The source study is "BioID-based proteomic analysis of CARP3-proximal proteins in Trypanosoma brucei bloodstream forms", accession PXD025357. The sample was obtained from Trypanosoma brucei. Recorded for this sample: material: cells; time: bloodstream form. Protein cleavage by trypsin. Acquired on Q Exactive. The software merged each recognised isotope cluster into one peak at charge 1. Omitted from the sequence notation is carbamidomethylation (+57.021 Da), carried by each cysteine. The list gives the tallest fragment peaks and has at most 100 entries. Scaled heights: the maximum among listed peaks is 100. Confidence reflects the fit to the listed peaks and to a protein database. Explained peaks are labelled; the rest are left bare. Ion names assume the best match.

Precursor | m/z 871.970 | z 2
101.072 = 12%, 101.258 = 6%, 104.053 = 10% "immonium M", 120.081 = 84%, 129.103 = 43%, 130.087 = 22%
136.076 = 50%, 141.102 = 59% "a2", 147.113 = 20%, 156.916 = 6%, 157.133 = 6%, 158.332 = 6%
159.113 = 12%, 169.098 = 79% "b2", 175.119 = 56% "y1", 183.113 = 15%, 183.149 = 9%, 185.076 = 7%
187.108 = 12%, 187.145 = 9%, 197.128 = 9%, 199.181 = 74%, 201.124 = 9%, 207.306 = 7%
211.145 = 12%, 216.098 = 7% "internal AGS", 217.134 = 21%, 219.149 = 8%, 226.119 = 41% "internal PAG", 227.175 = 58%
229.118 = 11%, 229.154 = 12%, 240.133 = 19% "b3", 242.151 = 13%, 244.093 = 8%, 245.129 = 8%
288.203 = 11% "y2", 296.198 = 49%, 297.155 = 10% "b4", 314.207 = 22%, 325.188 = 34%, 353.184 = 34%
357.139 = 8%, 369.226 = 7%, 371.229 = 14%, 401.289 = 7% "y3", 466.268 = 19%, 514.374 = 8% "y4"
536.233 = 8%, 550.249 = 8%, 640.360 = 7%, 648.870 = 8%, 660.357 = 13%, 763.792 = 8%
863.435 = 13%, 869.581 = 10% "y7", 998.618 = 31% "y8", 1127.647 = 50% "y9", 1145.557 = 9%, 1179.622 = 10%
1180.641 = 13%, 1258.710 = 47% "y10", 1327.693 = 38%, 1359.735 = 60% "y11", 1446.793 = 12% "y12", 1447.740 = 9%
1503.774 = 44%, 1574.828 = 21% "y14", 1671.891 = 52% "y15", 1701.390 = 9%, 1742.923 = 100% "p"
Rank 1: APAGSTMEEELLLLLR
How sure: 99%
Mods: none; Formula: C76H131N19O25S; Matched intensity: 42%; Backbone bonds with an ion: 13 of 15; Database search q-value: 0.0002; Protein: Uncharacterized protein (Tb11.01.7450, Q381K6); Position in protein: 612-627; Neutral mass: 1741.925 Da